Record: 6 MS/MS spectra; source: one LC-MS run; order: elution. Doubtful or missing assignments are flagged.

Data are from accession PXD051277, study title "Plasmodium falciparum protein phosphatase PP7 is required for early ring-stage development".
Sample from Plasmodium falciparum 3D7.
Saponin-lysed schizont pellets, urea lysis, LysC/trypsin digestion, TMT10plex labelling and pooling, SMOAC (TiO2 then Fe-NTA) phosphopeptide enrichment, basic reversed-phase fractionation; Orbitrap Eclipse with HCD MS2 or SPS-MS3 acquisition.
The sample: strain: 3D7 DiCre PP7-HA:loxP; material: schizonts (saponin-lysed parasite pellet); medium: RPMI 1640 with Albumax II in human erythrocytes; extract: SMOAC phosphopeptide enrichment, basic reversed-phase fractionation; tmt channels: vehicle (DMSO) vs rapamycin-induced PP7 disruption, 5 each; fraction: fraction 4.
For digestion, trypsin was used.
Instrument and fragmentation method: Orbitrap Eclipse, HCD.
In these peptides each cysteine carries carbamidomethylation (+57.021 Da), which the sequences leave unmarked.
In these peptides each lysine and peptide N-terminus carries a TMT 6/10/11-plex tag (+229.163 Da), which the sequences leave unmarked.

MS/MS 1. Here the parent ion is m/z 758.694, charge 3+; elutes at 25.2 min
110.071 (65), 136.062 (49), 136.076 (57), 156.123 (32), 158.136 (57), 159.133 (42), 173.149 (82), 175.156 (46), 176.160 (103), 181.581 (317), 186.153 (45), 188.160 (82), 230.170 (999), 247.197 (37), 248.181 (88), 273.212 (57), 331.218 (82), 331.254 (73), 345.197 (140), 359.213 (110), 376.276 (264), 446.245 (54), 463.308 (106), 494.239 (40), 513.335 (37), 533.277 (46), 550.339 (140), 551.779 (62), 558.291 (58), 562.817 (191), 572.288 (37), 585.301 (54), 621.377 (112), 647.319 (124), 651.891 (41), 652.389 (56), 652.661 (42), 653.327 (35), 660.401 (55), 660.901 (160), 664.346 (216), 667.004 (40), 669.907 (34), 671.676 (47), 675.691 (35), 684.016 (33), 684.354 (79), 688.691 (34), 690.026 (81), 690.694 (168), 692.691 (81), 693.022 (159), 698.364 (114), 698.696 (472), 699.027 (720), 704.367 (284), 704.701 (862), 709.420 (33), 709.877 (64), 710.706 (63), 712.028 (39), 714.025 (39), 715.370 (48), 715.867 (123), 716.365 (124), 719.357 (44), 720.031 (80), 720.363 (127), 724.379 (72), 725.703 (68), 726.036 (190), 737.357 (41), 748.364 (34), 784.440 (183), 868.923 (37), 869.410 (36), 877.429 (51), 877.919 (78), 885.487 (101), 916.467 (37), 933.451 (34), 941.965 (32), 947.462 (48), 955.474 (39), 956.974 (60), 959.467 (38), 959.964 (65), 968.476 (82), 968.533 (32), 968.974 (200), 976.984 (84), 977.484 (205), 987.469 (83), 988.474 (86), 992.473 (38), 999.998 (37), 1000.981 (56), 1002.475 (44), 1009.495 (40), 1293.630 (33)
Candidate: ESSNS(+79.97)RDRM(+15.99)TYASSK isolated at M+1 (90%)
Bond coverage: 10 of 14; Protein match: Cofilin/actin-depolymerizing factor homolog 1 (PFE0165w, Q8I467); Residues the ladder does not order: S5-M9
Annotated peaks:
- 136.08: imm. Y
- 230.17: intact tag
- 331.22: a1
- 359.21: b1
- 376.28: y1
- 446.25: b2
- 463.31: y2
- 494.24: b7-H3PO4^2
- 533.28: b3
- 550.34: y3
- 572.29: b8-H3PO4^2
- 621.38: y4
- 647.32: b4
- 725.70: precursor-H3PO4^3
- 726.04: precursor-H3PO4^3 M+1
- 784.44: y5
- 885.49: y6
- 987.47: b7-H3PO4
- 988.47: b7-H3PO4 M+1

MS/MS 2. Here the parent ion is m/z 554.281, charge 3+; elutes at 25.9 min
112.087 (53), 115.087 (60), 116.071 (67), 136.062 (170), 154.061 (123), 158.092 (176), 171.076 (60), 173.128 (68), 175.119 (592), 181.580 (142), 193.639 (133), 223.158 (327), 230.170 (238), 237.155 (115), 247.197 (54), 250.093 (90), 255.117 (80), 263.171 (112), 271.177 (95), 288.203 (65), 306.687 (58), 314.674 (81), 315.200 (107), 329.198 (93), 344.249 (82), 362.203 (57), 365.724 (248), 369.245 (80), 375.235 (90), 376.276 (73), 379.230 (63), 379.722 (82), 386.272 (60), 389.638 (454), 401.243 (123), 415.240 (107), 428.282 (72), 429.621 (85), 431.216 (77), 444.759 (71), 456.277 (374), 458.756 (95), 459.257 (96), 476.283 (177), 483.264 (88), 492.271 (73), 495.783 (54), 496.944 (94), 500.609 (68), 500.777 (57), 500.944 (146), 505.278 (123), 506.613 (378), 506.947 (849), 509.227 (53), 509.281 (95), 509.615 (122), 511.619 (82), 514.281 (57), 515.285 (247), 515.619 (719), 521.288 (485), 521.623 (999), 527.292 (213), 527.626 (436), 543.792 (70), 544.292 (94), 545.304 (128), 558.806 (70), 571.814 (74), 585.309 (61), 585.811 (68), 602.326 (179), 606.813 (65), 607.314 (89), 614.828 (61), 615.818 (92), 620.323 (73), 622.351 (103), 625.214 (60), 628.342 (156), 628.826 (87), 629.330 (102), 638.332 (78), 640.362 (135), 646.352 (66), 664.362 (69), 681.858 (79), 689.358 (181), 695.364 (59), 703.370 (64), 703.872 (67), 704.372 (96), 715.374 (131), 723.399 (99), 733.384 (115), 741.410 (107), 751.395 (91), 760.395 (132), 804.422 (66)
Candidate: RSPSTASTS(+79.97)TSLR isolated at M+1 (90%)
Bond coverage: 11 of 12; Protein match: Plasmodium RESA N-terminal domain-containing protein (PF3D7_0401800, Q8I207); Residues the ladder does not order: P3-S4
Annotated peaks:
- 112.09: imm. R-NH3
- 158.09: y1-NH3
- 175.12: y1
- 193.64: b1^2
- 230.17: intact tag
- 237.16: b2^2
- 271.18: y2-NH3
- 288.20: y2
- 329.20: b4^2
- 375.24: y3
- 379.72: b5^2
- 386.27: b1
- 415.24: b6^2
- 456.28: b2-NH3
- 458.76: b7^2
- 459.26: y4-NH3
- 476.28: y4
- 509.28: b8^2
- 521.29: precursor-H3PO4^3
- 521.62: precursor-H3PO4^3 M+1
- 543.79: b9-H3PO4^2
- 544.29: b9-H3PO4^2 M+1
- 545.30: y5-H3PO4
- 640.36: b4-NH3
- 646.35: y6-H3PO4
- 733.38: y7-H3PO4
- 741.41: b5-NH3
- 804.42: y8-H3PO4

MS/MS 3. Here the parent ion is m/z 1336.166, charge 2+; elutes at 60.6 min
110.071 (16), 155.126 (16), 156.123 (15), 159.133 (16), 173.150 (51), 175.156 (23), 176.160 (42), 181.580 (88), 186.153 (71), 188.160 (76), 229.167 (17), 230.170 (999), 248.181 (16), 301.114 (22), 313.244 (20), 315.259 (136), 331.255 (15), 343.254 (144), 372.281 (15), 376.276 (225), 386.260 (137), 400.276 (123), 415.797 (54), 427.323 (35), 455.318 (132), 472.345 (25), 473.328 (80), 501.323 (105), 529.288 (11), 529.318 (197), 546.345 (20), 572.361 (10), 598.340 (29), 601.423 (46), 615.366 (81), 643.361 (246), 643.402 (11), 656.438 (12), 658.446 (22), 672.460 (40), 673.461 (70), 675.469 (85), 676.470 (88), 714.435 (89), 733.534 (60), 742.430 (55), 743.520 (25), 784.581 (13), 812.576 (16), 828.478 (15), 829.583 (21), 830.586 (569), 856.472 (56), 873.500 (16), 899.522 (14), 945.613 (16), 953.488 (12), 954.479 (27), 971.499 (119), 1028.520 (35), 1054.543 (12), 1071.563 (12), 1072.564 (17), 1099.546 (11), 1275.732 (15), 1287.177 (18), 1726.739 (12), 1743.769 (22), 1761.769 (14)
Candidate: LGENVNDGAS(+79.97)ENSEDPKK isolated at M+1 (95%)
Bond coverage: 13 of 17; Residues the ladder does not order: A9-E11, N12-E14
Annotated peaks:
- 230.17: intact tag
- 301.11: int(GEN)
- 315.26: a1
- 343.25: b1
- 372.28: a2
- 376.28: y1
- 400.28: b2
- 427.32: int(PK-CO)
- 455.32: int(PK)
- 501.32: a3
- 529.32: b3
- 615.37: a4
- 643.36: b4
- 714.44: a5
- 733.53: y2
- 742.43: b5
- 812.58: y3-H2O
- 828.48: a6
- 830.59: y3
- 856.47: b6
- 945.61: y4
- 953.49: b7-H2O
- 954.48: b7-NH3
- 971.50: b7
- 1028.52: b8
- 1275.73: y7

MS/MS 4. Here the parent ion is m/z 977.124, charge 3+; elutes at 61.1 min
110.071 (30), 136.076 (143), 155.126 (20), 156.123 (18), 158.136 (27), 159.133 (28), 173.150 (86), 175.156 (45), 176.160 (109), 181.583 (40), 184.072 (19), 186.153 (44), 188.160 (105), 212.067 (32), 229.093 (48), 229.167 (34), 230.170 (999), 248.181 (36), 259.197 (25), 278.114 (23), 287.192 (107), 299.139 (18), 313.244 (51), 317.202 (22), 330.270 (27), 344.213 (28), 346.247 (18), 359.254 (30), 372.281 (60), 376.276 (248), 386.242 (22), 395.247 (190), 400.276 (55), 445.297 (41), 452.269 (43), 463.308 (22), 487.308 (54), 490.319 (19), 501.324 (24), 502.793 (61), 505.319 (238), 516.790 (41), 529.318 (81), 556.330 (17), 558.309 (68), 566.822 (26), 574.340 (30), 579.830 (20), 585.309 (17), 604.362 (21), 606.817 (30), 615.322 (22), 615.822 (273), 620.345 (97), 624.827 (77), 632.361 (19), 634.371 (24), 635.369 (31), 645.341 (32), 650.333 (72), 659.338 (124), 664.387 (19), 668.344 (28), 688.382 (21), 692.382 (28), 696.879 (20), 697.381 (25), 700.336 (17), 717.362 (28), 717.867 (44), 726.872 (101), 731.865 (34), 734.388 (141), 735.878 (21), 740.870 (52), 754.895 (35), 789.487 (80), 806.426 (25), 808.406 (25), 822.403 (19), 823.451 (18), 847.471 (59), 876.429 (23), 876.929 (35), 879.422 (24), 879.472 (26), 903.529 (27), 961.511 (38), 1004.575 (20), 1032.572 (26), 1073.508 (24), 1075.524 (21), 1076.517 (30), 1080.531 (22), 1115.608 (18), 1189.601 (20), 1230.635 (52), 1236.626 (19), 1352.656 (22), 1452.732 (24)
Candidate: GIEYNKNDDEDYNNNES(+79.97)K isolated at M+1 (70%); else GIEYNKNDDEDY(+79.97)NNNESK isolated at M+1 (25%)
Too few site-determining ions to place the modification firmly.
Protein match: SNF2 helicase, putative (PF3D7_0624600, C6KT82)
Annotated peaks for the first candidate:
- 136.08: imm. Y
- 230.17: intact tag
- 259.20: a1
- 287.19: b1
- 372.28: a2
- 376.28: y1
- 400.28: b2
- 445.30: y2-H3PO4
- 501.32: a3
- 529.32: b3
- 574.34: y3-H3PO4
- 664.39: a4
- 688.38: y4-H3PO4
- 692.38: b4
- 696.88: b8^2
- 697.38: b8^2 M+1
- 806.43: b5
- 876.43: b11^2
- 876.93: b11^2 M+1

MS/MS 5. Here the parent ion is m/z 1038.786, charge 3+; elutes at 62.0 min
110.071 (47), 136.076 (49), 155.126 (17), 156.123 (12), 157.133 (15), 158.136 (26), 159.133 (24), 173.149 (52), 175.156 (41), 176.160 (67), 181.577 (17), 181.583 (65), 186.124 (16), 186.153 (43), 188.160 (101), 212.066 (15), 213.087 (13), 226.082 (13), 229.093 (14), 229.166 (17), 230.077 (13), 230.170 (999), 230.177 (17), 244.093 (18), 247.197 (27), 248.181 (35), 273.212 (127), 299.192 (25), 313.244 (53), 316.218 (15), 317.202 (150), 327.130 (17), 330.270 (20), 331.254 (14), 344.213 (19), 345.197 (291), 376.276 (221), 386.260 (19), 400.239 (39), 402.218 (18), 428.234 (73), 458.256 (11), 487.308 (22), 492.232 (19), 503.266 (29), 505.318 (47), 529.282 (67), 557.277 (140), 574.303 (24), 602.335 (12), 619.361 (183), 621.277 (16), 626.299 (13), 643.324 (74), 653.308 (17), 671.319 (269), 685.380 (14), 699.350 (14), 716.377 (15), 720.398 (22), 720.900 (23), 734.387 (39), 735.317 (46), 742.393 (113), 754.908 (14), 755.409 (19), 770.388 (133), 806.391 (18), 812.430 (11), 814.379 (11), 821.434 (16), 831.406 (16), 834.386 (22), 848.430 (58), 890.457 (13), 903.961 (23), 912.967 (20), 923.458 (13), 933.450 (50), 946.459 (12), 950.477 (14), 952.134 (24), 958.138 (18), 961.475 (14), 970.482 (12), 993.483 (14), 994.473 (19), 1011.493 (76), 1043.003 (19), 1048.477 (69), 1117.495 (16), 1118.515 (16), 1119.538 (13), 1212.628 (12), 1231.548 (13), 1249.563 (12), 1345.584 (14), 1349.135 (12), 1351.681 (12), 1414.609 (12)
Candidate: DM(+15.99)ENVYDS(+79.97)NNS(+79.97)AKYNDNEK isolated at M+1 (45%); else DM(+15.99)ENVY(+79.97)DSNNS(+79.97)AKYNDNEK isolated at M+1 (40%); else DM(+15.99)ENVY(+79.97)DS(+79.97)NNSAKYNDNEK isolated at M+1 (10%)
Too few site-determining ions to place the modification firmly.
Protein match: Chloroquine resistance marker protein (PF3D7_1343800, C0H5G6)
Annotated peaks for the first candidate:
- 136.08: imm. Y
- 230.17: intact tag
- 317.20: a1
- 345.20: b1
- 376.28: y1
- 428.23: b2-CH4SO
- 487.31: y2-H2O
- 492.23: b2
- 505.32: y2
- 557.28: b3-CH4SO
- 602.34: y3-NH3
- 619.36: y3
- 621.28: b3
- 671.32: b4-CH4SO
- 716.38: y4-H2O
- 720.40: y8^2
- 720.90: y8^2 M+1
- 734.39: y4
- 735.32: b4
- 754.91: y9-H3PO4^2
- 755.41: y9-H3PO4^2 M+1
- 770.39: b5-CH4SO
- 806.39: a5
- 831.41: y5-NH3
- 834.39: b5
- 848.43: y5
- 933.45: b6-CH4SO
- 993.48: y6-H2O
- 994.47: y6-NH3
- 1011.49: y6
- 1048.48: b7-CH4SO

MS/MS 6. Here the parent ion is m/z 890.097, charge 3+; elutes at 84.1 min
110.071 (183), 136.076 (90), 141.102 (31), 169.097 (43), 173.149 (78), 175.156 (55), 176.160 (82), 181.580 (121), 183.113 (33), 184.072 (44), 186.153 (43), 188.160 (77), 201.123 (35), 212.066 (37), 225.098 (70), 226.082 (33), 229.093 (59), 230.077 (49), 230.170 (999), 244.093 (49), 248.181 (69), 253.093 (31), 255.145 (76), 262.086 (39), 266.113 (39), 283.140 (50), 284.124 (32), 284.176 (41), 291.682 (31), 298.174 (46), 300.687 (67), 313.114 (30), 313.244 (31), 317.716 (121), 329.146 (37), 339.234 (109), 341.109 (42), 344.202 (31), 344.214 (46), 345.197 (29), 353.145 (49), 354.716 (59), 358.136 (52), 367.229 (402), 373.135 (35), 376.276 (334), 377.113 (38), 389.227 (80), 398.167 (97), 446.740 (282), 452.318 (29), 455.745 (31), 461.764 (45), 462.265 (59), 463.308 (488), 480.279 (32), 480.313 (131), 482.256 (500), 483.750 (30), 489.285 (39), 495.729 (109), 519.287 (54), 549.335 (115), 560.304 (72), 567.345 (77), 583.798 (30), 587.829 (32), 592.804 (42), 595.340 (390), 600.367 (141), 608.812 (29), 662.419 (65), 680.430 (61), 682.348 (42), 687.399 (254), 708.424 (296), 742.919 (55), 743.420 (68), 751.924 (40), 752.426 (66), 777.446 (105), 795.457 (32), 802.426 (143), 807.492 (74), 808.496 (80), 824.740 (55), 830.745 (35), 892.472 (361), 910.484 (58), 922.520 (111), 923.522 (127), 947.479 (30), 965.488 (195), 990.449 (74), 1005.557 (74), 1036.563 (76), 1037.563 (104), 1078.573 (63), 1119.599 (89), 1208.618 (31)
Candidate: HIS(+79.97)LDDINNEEIYDSHSK isolated at M+1 (98%)
Bond coverage: 10 of 17; Protein match: Uncharacterized protein (PF3D7_1312800, Q8IEJ4); Residues the ladder does not order: S3-D6, I7-E11
Annotated peaks:
- 110.07: imm. H
- 136.08: imm. Y
- 225.10: int(SH)
- 226.08: int(NE-H2O)
- 229.09: int(NN)
- 230.17: intact tag
- 244.09: int(NE)
- 291.68: y3-H2O^2
- 300.69: y3^2
- 339.23: a1
- 344.20: y4^2
- 358.14: int(NNE)
- 367.23: b1
- 373.14: int(NEE)
- 376.28: y1
- 389.23: b5-H3PO4^2
- 446.74: b6-H3PO4^2
- 452.32: a2
- 463.31: y2
- 480.31: b2
- 495.73: b6^2
- 549.34: b3-H3PO4
- 560.30: b8-H3PO4^2
- 600.37: y3
- 662.42: b4-H3PO4
- 687.40: y4
- 777.45: b5-H3PO4
- 802.43: y5
- 892.47: b6-H3PO4
- 947.48: y6-H2O
- 965.49: y6
- 990.45: b6
- 1005.56: b7-H3PO4
- 1078.57: y7
- 1119.60: b8-H3PO4